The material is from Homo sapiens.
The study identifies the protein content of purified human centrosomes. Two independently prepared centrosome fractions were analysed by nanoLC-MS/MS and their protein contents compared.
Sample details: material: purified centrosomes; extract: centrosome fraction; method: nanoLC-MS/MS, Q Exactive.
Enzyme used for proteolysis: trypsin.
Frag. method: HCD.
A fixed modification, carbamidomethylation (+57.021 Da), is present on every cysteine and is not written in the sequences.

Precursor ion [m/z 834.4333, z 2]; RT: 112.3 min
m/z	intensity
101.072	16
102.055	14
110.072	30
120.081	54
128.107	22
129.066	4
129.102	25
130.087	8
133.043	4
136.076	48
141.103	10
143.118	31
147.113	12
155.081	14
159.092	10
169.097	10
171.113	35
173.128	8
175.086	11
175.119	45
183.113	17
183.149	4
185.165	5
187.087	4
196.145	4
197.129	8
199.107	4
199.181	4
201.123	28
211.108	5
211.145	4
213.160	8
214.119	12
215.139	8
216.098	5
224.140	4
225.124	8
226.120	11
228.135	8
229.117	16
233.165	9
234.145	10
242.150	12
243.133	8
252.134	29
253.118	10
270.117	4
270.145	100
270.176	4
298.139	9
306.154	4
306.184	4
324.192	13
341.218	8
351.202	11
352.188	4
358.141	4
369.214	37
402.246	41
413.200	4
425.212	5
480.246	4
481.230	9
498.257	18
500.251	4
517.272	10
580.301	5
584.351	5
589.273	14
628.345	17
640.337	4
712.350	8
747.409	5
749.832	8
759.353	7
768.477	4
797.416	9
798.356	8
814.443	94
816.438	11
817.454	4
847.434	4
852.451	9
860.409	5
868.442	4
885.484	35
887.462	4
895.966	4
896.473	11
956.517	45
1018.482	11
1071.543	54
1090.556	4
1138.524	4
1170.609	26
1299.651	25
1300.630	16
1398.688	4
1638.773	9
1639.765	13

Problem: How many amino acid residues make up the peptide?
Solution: Its length is 15 residues.

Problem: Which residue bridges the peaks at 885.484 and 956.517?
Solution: Observed 71.033, residue mass 71.037, matched to alanine (A).

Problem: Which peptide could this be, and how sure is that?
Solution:
1) (ac)-LNVEVDAAPTVDLNR | 99%

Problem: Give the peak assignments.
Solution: 102.055: immonium E | 128.107: a1 | 141.103: internal AP-CO | 169.097: internal AP | 171.113: internal PT-CO | 173.128: internal TV-CO | 175.119: y1 | 183.113: internal TV-H2O | 199.107: internal PT | 201.123: internal TV | 211.108: internal VE-H2O | 214.119: internal NV | 228.135: internal LN | 229.117: internal VE | 242.150: a2 | 252.134: b2-H2O | 253.118: b2-NH3 | 270.145: b2 | 341.218: a3 | 351.202: b3-H2O | 352.188: b3-NH3 | 369.214: b3 | 402.246: y3 | 413.200: internal PTVD | 480.246: b4-H2O | 481.230: b4-NH3 | 498.257: b4 | 500.251: y4-NH3 | 517.272: y4 | 580.301: b5-NH3 | 712.350: b6 | 797.416: y7-NH3 | 814.443: y7 | 885.484: y8 | 956.517: y9 | 1071.543: y10 | 1170.609: y11 | 1299.651: y12

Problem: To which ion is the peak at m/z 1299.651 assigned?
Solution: At m/z 1299.651 the ion is y12, which denotes the last 12 residues (EVDAAPTVDLNR), charge 1+.

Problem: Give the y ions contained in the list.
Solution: y1, y3, y4, y7, y8, y9, y10, y11 and y12.

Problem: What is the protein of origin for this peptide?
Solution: Keratin, type I cuticular Ha1 (KRT31, Q15323), residues 209 to 223.